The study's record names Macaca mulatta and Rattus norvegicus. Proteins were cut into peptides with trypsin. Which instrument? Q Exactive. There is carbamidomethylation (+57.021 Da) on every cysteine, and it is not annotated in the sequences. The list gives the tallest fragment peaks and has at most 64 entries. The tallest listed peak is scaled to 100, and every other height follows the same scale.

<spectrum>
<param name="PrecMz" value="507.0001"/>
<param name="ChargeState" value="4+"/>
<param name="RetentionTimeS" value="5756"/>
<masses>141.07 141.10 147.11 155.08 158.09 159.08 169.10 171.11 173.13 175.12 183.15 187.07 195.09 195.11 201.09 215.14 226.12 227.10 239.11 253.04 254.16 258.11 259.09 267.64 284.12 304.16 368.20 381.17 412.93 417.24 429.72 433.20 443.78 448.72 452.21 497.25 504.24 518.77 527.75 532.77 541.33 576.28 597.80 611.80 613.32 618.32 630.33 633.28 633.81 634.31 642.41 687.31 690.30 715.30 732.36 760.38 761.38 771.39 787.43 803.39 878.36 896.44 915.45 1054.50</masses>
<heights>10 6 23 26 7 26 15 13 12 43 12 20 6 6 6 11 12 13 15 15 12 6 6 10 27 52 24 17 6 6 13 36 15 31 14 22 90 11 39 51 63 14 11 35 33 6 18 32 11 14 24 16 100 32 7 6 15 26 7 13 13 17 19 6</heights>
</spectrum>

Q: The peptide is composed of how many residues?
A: Number of residues: 20.

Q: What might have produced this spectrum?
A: SAPGHALHPGEPALGEAEER
Chance of being right: 0.99
Lower-ranked matches: none

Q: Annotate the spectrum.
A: y_6 690.30, y_4 504.24, y_2 304.16, y_1 175.12, b_11(2+) 527.75, y_3 433.20, b_13(2+) 611.80, int PGHALH 613.32, y_5 633.28, int PGE 284.12, int PG 155.08, b_8 771.39, b_2 159.08, int GE 187.07, int PGEP 381.17, int AP 169.10, int PGEPA 452.21, b_12(2+) 576.28, int LG 171.11, y_7 803.39, int EP 227.10, int APG 226.12, b_2-18 141.07, y_1-17 158.09, int GH 195.09, int EA 201.09, b_11 1054.50, int GEA 258.11, int EE 259.09, int AP-28 141.10

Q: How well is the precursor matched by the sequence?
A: With a calculated m/z of 507.0001, the error comes to +0.1 ppm.

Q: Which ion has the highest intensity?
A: The m/z 690.30 peak is y_6, meaning the last 6 residues (GEAEER), charge 1+.

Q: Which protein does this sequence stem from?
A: Microtubule associated protein 1A (MAP1A, F6VXP6, Macaca mulatta), residues 1150 to 1169 (shared; other genes: 1).

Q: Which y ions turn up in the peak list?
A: y1, y2, y3, y4, y5, y6 and y7.